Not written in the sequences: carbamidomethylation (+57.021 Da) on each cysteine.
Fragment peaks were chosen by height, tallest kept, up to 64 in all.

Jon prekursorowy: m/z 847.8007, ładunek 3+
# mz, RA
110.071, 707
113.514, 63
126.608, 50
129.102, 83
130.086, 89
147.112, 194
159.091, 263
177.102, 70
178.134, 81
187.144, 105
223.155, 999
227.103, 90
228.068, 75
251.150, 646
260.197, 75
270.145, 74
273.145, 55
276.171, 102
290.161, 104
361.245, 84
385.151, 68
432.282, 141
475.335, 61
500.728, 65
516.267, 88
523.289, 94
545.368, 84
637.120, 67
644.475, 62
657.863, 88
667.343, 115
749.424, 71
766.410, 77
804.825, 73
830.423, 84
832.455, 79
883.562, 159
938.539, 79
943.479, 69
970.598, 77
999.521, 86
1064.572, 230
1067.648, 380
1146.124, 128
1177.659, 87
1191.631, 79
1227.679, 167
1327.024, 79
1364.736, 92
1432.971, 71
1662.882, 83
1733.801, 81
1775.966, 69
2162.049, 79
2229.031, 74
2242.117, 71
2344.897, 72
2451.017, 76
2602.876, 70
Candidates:
* HISSLEVIGAGLHCPSPQLIATLK, very high
Modified residues: only the fixed ones
Chemical formula: C113H189N31O33S
Theoretical neutral mass: 2540.3785 Da
Mass error: +0.7 ppm
Intensity explained: 62%
Backbone bonds with an ion: 14 of 23
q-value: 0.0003
Fragment annotation: {"immonium H": 110.071, "y1-H2O": 129.102, "y1-NH3": 130.086, "y1": 147.112, "a2": 223.155, "b2": 251.150, "y2": 260.197, "y3": 361.245, "y4": 432.282, "PSPQL internal": 523.289, "y5": 545.368, "b13++": 657.863, "b6": 667.343, "b7": 766.410, "y8": 883.562, "y9": 970.598, "b11": 1064.572, "y10": 1067.648, "y22++": 1146.124, "b12": 1177.659, "y11": 1227.679, "y12": 1364.736}

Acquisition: Proteins were subjected to digestion with trypsin. Mass spectrometer: Q Exactive.